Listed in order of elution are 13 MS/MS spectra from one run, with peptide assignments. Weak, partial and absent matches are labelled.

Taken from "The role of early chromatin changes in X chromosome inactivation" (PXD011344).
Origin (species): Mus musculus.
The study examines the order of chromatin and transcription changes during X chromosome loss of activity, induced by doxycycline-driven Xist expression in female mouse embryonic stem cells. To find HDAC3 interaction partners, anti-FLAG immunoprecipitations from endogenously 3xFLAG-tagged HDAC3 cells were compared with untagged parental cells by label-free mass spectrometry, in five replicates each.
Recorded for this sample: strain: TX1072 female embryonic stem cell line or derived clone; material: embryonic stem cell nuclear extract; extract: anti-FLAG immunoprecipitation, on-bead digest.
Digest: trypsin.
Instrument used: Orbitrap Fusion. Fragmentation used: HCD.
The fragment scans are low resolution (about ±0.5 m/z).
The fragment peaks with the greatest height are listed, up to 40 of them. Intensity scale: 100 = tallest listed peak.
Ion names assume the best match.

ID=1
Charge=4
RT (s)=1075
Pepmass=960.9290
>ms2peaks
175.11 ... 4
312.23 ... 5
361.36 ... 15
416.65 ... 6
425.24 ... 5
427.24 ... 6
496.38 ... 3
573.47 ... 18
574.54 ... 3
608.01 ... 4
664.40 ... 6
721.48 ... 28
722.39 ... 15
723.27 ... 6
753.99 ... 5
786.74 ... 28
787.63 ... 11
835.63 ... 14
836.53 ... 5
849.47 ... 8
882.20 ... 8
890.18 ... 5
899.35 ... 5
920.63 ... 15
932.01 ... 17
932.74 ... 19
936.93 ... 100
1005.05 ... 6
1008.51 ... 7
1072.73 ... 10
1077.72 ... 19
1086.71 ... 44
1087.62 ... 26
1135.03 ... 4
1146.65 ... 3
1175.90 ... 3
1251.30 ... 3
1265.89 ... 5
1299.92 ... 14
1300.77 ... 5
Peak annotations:
312.23 → y2+
425.24 → y3+
496.38 → y4+
721.48 → y6+
361.36 → y6++
849.47 → y7+
920.63 → y8+
573.47 → y10++
835.63 → y14++
1005.05 → b18++
1086.71 → b19++
1135.03 → b20++
932.01 → b24+++
608.01 → y11-H3PO4++
1077.72 → b19-H2O++
1299.92 → b23-H3PO4++
786.74 → y14-H3PO4++ or y13++
722.39 → y6+ isotope
Shortlist:
* SSEPVREDSSGMHHENQTYPPYS[+79.9663]PQAQPQAIHR 85%
Theoretical neutral mass: 3839.6748 Da | Intensity explained: 51% | Cleavages seen: 11 of 32 | Taxon: Mus musculus

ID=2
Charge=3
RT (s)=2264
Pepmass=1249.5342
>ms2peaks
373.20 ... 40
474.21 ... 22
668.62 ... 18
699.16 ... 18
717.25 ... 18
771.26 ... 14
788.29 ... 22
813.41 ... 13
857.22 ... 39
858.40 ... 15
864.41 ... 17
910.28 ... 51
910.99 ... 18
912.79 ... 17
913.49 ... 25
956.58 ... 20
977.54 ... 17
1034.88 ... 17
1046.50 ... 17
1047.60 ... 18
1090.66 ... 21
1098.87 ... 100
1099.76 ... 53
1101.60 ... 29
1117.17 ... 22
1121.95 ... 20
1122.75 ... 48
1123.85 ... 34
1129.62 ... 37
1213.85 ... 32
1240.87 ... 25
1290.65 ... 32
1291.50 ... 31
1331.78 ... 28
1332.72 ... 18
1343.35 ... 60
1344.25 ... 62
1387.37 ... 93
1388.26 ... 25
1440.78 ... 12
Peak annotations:
373.20 → y3+
864.41 → y7+
912.79 → y16++
956.58 → y17++
1121.95 → y20++
1343.35 → y24++
1129.62 → y31+++
717.25 → b7+
788.29 → b8+
699.16 → b7-H2O+
771.26 → b8-NH3+
1331.78 → b26-H2O++
474.21 → y4+ or b5+
Shortlist:
* ASSDLDQASVSPSEEDSESPSESEKTSDQDFTPEK via the M+1 peak 90%
Theoretical neutral mass: 3744.5770 Da | Intensity explained: 27% | Cleavages seen: 9 of 34 | Taxon: Mus musculus

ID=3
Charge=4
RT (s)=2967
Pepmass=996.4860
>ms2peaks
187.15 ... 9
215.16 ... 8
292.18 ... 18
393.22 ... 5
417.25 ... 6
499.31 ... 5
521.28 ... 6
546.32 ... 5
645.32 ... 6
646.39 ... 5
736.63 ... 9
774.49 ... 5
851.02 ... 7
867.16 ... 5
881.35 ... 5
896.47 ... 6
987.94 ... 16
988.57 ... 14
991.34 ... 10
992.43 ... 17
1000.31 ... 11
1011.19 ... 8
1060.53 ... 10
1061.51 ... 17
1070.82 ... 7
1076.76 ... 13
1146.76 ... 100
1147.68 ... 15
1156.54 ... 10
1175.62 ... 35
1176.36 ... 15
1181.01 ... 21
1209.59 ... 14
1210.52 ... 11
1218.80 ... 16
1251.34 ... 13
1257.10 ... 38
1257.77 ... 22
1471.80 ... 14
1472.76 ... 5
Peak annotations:
417.25 → y3+
645.32 → y5+
774.49 → y6+
1000.31 → y18++
1076.76 → y29+++
1175.62 → y32+++
1218.80 → y33+++
215.16 → b2+
546.32 → b5+
187.15 → a2+
1146.76 → y10+ or y31+++
1257.10 → y23++ or y34+++
Shortlist:
* LTDESPIQENLTEKGNTLPERTSGEPSVN[+0.9840]AEIDQNR 25%
* LTDESPIQENLTEKGNTLPERTSGEPSVNAEIDQNR via the M+1 peak 15%
* LTDESPIQENLTEKGNTLPER[+0.9840]TSGEPSVNAEIDQNR 15%
* LTDESPIQENLTEKGN[+0.9840]TLPERTSGEPSVNAEIDQNR 10%

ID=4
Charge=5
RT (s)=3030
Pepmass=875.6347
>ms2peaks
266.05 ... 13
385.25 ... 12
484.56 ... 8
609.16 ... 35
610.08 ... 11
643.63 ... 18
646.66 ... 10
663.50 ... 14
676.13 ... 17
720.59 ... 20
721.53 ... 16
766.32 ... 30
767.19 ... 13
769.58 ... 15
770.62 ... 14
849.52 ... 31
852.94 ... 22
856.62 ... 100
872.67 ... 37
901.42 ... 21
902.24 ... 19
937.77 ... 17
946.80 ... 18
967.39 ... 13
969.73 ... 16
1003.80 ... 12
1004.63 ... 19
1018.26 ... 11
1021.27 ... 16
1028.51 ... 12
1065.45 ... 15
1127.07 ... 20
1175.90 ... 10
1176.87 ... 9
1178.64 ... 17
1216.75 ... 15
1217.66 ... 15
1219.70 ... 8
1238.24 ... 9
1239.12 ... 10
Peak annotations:
385.25 → y3+
1216.75 → y11+
609.16 → y11++
769.58 → y14++
1127.07 → y21++
1175.90 → y22++
266.05 → b2+
663.50 → b6+
969.73 → b17++
946.80 → b26+++
643.63 → y12-H3PO4++
484.56 → y4+ or b9++
Shortlist:
* HQGLQVPHAQSWGNLFHSPSHPSAVHPGS[+79.9663]PPSSNLHVPLR 45%
* HQGLQVPHAQSWGNLFHS[+79.9663]PSHPSAVHPGSPPSSNLHVPLR 15%
* HQGLQVPHAQSWGNLFHSPS[+79.9663]HPSAVHPGSPPSSNLHVPLR 5%
* HQGLQVPHAQSWGNLFHSPSHPS[+79.9663]AVHPGSPPSSNLHVPLR 5%

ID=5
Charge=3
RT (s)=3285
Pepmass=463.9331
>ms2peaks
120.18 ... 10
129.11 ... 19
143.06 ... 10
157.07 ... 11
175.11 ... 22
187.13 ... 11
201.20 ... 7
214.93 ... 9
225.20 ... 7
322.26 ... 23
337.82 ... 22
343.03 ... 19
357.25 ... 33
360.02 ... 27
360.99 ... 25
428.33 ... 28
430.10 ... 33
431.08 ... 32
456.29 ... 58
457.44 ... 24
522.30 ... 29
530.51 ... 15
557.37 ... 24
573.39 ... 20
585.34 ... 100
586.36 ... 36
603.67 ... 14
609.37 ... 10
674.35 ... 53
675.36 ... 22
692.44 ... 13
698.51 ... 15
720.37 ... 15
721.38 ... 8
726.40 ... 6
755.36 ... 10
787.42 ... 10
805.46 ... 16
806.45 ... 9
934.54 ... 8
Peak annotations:
175.11 → y1+
322.26 → y2+
522.30 → y4+
609.37 → y5+
692.44 → y6+
805.46 → y7+
934.54 → y8+
357.25 → b3+
456.29 → b4+
585.34 → b5+
698.51 → b6+
157.07 → y1-H2O+
337.82 → y6-H2O++
787.42 → y7-H2O+
129.11 → a1+
428.33 → a4+
557.37 → a5+
120.18 → imm. F
457.44 → b4+ isotope
586.36 → b5+ isotope
806.45 → y7+ isotope
Shortlist:
* RLSVELT[-18.0106]SSLFR 65%
* RLSVELTS[-18.0106]SLFR 20%
Taxon: Mus musculus

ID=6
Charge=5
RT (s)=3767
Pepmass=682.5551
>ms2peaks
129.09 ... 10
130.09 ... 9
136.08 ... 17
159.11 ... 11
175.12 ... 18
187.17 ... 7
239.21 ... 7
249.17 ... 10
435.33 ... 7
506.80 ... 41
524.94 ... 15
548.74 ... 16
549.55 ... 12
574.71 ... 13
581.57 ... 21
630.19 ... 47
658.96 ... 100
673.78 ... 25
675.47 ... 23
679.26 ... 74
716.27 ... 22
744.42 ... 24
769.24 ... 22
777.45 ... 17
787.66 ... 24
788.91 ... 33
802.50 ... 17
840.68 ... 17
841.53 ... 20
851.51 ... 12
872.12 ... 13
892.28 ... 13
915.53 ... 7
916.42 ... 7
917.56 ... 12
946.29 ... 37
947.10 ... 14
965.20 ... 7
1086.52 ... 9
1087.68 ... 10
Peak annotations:
175.12 → y1+
435.33 → y3+
840.68 → y6+
1086.52 → y8+
946.29 → y15++
787.66 → y19+++
129.09 → b2++
777.45 → b7+
892.28 → b8+
524.94 → b9++
239.21 → b2-NH3+
136.08 → imm. Y
Shortlist:
* VRSFGTEDRPTDRPIPPRDEVFEYIIFR via the M+1 peak 90%
Theoretical neutral mass: 3406.7422 Da | Intensity explained: 23% | Cleavages seen: 9 of 27 | Taxon: Mus musculus

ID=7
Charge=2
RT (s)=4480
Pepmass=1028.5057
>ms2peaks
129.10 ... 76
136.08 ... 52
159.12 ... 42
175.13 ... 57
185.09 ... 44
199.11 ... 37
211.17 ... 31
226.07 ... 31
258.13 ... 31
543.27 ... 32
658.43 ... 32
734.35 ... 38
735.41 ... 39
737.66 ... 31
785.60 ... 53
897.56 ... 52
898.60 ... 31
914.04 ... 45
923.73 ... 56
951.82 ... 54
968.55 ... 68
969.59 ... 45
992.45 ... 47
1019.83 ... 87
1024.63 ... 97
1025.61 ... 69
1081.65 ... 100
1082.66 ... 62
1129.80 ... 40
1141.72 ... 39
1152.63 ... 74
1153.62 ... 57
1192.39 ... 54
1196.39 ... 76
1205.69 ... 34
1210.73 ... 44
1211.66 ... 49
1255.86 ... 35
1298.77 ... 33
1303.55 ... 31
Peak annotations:
175.13 → y1+
658.43 → y6+
1024.63 → y10+
1081.65 → y11+
1152.63 → y12+
211.17 → b2-NH3+
159.12 → imm. W
1025.61 → y10+ isotope
1082.66 → y11+ isotope
1153.62 → y12+ isotope
Shortlist:
* VQECAVSWAGPPGDLGAEIR via the M+1 peak 90%
Theoretical neutral mass: 2053.9891 Da | Intensity explained: 31% | Cleavages seen: 5 of 19 | Taxon: Mus musculus

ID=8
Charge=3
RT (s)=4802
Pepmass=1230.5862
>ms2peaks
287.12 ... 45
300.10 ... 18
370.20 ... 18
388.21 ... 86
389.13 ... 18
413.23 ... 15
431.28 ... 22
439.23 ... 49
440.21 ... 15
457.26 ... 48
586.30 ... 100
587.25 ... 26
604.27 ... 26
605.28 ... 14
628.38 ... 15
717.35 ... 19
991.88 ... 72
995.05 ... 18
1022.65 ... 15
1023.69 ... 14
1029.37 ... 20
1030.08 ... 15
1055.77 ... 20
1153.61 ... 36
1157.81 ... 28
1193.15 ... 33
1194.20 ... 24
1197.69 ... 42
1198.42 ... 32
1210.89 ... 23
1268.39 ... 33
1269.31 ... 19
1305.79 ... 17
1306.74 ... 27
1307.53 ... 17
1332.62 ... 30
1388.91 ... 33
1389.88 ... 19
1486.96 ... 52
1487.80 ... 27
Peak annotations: no ion series assigned
Shortlist: unassigned

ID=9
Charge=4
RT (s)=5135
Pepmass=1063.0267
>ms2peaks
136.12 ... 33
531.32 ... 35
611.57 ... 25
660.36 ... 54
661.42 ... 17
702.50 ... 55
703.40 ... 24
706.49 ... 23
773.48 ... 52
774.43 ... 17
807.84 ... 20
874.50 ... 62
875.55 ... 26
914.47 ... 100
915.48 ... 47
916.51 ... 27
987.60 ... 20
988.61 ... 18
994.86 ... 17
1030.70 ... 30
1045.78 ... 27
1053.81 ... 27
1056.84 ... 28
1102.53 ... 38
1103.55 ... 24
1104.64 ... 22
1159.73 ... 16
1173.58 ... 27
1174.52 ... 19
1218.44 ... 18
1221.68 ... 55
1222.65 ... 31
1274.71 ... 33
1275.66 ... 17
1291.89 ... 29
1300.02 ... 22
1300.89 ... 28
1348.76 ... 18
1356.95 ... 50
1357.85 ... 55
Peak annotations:
531.32 → y4+
660.36 → y5+
773.48 → y6+
874.50 → y7+
987.60 → y8+
1102.53 → y9+
1173.58 → y10+
1274.71 → y11+
1357.85 → y25++
914.47 → b9+
1221.68 → b12+
611.57 → b12++
1356.95 → b27++
1300.02 → b26++ or y24-H2O++
136.12 → imm. Y
661.42 → y5+ isotope
774.43 → y6+ isotope
875.55 → y7+ isotope
915.48 → b9+ isotope
1103.55 → y9+ isotope
1174.52 → y10+ isotope
1222.65 → b12+ isotope
1275.66 → y11+ isotope
Shortlist:
* RLGDGEASQPPLPESPPQSQLNGGDALYVTADLTLENNQR via the M+1 peak 80%
* RLGDGEASQPPLPESPPQSQLN[+0.9840]GGDALYVTADLTLENNQR 5%
Taxon: Mus musculus

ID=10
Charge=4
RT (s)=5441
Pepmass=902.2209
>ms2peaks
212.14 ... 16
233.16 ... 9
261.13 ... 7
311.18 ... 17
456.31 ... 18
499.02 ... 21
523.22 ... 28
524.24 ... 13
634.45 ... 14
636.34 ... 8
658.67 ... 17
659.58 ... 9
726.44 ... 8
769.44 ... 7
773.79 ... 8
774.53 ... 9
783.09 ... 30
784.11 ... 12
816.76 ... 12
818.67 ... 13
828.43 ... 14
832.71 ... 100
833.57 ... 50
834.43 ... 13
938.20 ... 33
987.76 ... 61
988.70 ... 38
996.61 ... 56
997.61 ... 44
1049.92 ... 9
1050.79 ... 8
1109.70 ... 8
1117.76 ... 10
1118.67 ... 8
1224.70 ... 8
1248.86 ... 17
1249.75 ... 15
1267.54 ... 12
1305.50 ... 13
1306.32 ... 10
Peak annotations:
456.31 → y4+
828.43 → y8+
996.61 → y10+
499.02 → y10++
1109.70 → y11+
1224.70 → y12+
1267.54 → b11+
634.45 → b11++
726.44 → b13++
783.09 → b14++
832.71 → b15++
938.20 → b17++
987.76 → b18++
1305.50 → b23++
769.44 → b7-NH3+
997.61 → y10+ isotope
Shortlist:
* RQGPPHINHDDPSLVPN[+0.9840]VPYFDLPAGLMAPLVK 60%
* RQGPPHINHDDPSLVPNVPYFDLPAGLMAPLVK via the M+1 peak 5%

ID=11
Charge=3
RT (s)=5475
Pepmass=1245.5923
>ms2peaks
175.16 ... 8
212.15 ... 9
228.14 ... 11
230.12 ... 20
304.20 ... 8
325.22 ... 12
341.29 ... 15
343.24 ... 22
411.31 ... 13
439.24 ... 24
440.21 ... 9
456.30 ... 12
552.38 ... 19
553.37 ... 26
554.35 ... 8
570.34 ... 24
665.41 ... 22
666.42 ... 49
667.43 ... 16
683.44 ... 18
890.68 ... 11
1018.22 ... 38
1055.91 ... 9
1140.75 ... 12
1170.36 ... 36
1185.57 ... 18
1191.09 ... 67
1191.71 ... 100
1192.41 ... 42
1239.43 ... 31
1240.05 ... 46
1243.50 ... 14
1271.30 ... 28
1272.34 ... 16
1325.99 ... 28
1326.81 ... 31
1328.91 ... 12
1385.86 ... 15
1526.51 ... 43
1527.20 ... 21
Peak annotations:
175.16 → y1+
304.20 → y2+
1170.36 → y20++
1328.91 → y23++
1526.51 → y27++
1018.22 → y27+++
1055.91 → y28+++
230.12 → b2+
343.24 → b3+
456.30 → b4+
570.34 → b5+
683.44 → b6+
212.15 → b2-H2O+
325.22 → b3-H2O+
439.24 → b4-NH3+
552.38 → b5-H2O+
553.37 → b5-NH3+
665.41 → b6-H2O+
666.42 → b6-NH3+
1240.05 → precursor-H2O+++
440.21 → b4-NH3+ isotope
554.35 → b5-NH3+ isotope
667.43 → b6-NH3+ isotope
Shortlist:
* QTLINIPALNDSDSEVEDISEIESN[+0.9840]RSFSPEER 40%
* QTLINIPALNDSDSEVEDISEIESNRSFSPEER via the M+1 peak 20%
* QTLINIPALN[+0.9840]DSDSEVEDISEIESNRSFSPEER 15%

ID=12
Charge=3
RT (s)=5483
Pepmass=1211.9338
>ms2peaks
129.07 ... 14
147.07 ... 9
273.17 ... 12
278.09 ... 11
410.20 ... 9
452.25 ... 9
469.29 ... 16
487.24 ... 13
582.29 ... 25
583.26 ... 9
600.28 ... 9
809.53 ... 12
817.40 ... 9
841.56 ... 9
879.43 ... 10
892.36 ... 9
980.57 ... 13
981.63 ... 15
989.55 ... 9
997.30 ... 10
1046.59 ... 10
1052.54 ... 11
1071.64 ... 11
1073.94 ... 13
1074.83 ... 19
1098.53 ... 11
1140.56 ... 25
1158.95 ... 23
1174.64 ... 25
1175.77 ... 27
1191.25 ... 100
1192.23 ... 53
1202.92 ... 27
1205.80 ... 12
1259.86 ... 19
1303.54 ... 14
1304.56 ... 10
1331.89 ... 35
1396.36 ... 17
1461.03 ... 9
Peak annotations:
147.07 → y1+
1175.77 → y11+
809.53 → y15++
981.63 → y18++
1074.83 → y20++
1202.92 → y23++
1331.89 → y26++
1461.03 → y28++
273.17 → b3+
487.24 → b5+
600.28 → b6+
129.07 → y1-H2O+
469.29 → b5-H2O+
582.29 → b6-H2O+
1098.53 → b11-NH3+
892.36 → b18-H2O++
1303.54 → y12+ or y25++
583.26 → b6-H2O+ isotope
Shortlist:
* GSQLTILEEGSNSGLGEETNDAQKPGFLN[+0.9840]ELLSGK 35%
* GSQLTILEEGSN[+0.9840]SGLGEETNDAQKPGFLNELLSGK 25%
* GSQLTILEEGSNSGLGEETNDAQKPGFLNELLSGK via the M+1 peak 20%
* GSQLTILEEGSNSGLGEETN[+0.9840]DAQKPGFLNELLSGK 5%
Taxon: Mus musculus

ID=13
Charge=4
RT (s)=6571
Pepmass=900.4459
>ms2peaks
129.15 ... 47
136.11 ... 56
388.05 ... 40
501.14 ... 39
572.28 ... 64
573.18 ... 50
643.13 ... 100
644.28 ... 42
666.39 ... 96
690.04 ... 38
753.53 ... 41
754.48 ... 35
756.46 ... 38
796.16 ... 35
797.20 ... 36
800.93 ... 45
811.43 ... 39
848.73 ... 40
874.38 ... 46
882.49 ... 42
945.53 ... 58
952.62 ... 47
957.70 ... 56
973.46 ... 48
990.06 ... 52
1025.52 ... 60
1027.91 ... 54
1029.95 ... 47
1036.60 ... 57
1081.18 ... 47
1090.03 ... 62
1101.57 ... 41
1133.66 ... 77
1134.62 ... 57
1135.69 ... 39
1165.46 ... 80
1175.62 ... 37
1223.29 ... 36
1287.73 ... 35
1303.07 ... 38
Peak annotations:
666.39 → y6+
1036.60 → y10+
1133.66 → y11+
753.53 → y15++
1025.52 → y22++
882.49 → b19++
1134.62 → y11+ isotope
Shortlist:
* SPGAWTSSESLASDDGGASGALSPGAFPGLSLPPLSPR via the M+2 peak 60%